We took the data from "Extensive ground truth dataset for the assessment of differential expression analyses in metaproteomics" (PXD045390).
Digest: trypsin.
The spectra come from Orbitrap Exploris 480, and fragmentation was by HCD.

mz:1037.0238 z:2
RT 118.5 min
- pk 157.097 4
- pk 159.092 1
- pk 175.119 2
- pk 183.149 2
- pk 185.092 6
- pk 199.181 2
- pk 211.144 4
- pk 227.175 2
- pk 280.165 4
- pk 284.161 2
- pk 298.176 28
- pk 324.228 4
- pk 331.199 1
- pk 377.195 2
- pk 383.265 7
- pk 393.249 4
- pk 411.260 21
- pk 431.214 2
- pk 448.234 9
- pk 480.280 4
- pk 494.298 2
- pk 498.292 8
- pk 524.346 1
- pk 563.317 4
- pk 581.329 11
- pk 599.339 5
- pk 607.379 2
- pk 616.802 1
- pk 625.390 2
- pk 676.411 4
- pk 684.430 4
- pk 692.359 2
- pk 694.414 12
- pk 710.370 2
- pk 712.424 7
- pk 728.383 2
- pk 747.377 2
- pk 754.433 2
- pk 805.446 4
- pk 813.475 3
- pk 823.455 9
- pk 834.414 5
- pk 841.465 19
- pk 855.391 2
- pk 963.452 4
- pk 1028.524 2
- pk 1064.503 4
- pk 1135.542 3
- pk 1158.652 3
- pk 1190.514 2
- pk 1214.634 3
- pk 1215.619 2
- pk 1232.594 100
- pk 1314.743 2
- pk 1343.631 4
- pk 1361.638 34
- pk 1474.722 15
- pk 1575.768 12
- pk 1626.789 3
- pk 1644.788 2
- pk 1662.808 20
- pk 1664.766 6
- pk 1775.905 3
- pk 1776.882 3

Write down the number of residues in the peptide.
20 residues long.

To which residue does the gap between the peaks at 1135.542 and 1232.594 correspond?
The two peaks differ by 97.052; this matches proline (P), residue mass 97.053.

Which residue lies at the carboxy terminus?
R = arginine.

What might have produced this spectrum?
SPLLSTLEPATESAIDAAMR [90%]

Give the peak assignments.
175.119: y1
377.195: y3
448.234: y4
747.377: y7
834.414: y8
963.452: y9
1064.503: y10
1135.542: y11
1232.594: y12
616.802: y12(2+)
1361.638: y13
1474.722: y14
1575.768: y15
1662.808: y16
185.092: b2
298.176: b3
411.260: b4
498.292: b5
599.339: b6
712.424: b7
841.465: b8
1343.631: y13-H2O
1644.788: y16-H2O
280.165: b3-H2O
393.249: b4-H2O
480.280: b5-H2O
581.329: b6-H2O
694.414: b7-H2O
823.455: b8-H2O
157.097: a2
383.265: a4
684.430: a7
813.475: a8
1028.524: precursor-NH3(2+)
183.149: internal PL-CO
199.181: internal LL-CO
211.144: internal PL
227.175: internal LL
324.228: internal PLL
431.214: internal STLE
625.390: internal PLLSTL

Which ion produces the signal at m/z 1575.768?
m/z 1575.768 is labelled y15, which refers to the last 15 residues (TLEPATESAIDAAMR), charge 1+.